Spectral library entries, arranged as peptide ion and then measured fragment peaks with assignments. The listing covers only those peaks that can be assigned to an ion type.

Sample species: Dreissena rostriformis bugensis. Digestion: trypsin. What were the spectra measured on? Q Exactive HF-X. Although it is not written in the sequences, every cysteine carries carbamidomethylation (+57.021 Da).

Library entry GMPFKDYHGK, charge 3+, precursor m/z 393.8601
110.072 43 imm(H)
120.081 22 imm(F)
129.102 100 y1-H2O
130.086 19 y1-NH3
136.076 27 imm(Y)
147.113 22 y1
161.075 43 a2
189.070 10 b2
204.135 24 y2
217.134 43 PF-CO internal
245.130 9 PF internal
301.130 10 YH internal
331.169 8 y8+++
341.193 21 y3
416.154 9 DYH internal
447.728 13 y7++
496.254 23 y8++
504.258 14 y4
544.249 12 KDYH internal
619.284 26 y5
747.378 27 y6
894.448 21 y7
Certainty: near certain

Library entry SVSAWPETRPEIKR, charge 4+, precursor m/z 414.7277
131.082 12 SA-CO internal
159.077 6 SA internal
159.092 69 imm(W)
159.113 76 a2
175.119 20 y1
187.108 13 b2
199.108 4 PE-CO internal
227.103 4 PE internal
256.129 2 b3-H2O
375.884 10 y9+++
450.275 32 y7++
484.250 3 PETR internal
505.791 3 y8-H2O++
514.797 13 y8++
554.321 3 y9-H2O++
554.810 10 y9-NH3++
563.323 100 y9++
642.395 9 y5
656.362 16 y10++
691.879 2 y11++
710.351 4 PETRPE internal
882.519 3 y7-NH3
Certainty: near certain

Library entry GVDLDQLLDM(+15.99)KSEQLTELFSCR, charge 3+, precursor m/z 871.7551
120.081 36 imm(F)
129.102 78 a2
157.097 40 b2
175.119 18 y1
201.124 27 DL-CO internal
215.140 29 LT internal
229.118 23 DL internal
243.134 26 EL internal
244.093 24 DQ internal
272.125 92 b3
344.143 16 DLD internal
357.175 18 LDQ internal
422.182 39 y3
569.251 58 y4
682.334 56 y5
723.375 17 b7-H2O
741.374 23 b7
811.375 45 y6
822.886 18 y13++
880.395 15 y14++
912.424 100 y7
936.940 15 y15++
937.442 20 y15++ M+1
1025.513 53 y8
1115.019 17 y18++
1153.563 24 y9
1282.594 15 y10
1369.634 31 y11
Certainty: near certain

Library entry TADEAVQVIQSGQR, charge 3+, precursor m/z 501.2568
101.071 53 imm(Q)
145.097 32 a2
173.092 25 b2
175.119 71 y1
316.113 29 ADE internal
447.231 50 y4
488.198 36 b5
558.268 25 y5-NH3
575.289 100 y5
688.373 60 y6
787.443 28 y7
Certainty: near certain